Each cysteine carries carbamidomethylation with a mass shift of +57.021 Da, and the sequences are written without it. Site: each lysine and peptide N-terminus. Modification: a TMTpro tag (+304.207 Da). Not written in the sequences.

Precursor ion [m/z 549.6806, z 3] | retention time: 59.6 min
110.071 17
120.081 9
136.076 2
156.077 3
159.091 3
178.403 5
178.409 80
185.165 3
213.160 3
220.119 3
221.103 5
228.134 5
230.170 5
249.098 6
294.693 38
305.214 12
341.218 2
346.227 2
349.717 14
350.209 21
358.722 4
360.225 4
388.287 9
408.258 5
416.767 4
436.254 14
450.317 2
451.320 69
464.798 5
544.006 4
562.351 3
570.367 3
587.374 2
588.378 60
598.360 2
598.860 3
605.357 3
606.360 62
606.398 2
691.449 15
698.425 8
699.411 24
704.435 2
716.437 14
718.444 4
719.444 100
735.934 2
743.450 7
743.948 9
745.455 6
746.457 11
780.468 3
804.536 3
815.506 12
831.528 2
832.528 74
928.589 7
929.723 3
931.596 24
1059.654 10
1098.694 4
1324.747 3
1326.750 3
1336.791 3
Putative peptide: MLGILVQHK (0.99)
Modifications: only the fixed ones; Theoretical neutral mass: 1646.0199 Da; Precursor mass error: +0.1 ppm; Explained intensity: 74%; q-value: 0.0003; Organism: Homo sapiens
Assignments: {"b_4": 719.44, "b_5": 832.53, "y_1": 451.32, "b_3": 606.36, "y_2": 588.38, "y_2 2+": 294.69, "y_3-NH3": 699.41, "b_6": 931.60, "y_3-NH3 2+": 350.21, "imm. H": 110.07, "a_4": 691.45, "b_1": 436.25, "y_3": 716.44, "whole tag": 305.21, "y_4": 815.51, "b_7": 1059.65, "y_3-H2O": 698.43, "y_5": 928.59, "y_4 2+": 408.26, "internal-VQ": 228.13, "y_5 2+": 464.80, "precursor-NH3 3+": 544.01, "y_3 2+": 358.72, "y_7": 1098.69, "internal-LV-CO": 185.17, "b_8 2+": 598.86, "a_5": 804.54, "y_2-H2O": 570.37, "internal-LV": 213.16, "y_8 2+": 606.40, "internal-LVQ": 341.22}

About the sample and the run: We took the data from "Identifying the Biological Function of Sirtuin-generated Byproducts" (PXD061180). Organism of origin: Homo sapiens. Experimental condition: strain: HCT116; material: cell lysate; extract: soluble fraction after 48-58 °C heat gradient; multiplexed treatments: water control, O-acetyl-ADP-ribose, ADP-ribose, nicotinamide, NAD, AMP (1 mM each). Peptides were generated by digestion with trypsin. The fragmentation method was HCD, and the measurements were made on Orbitrap Fusion Lumos.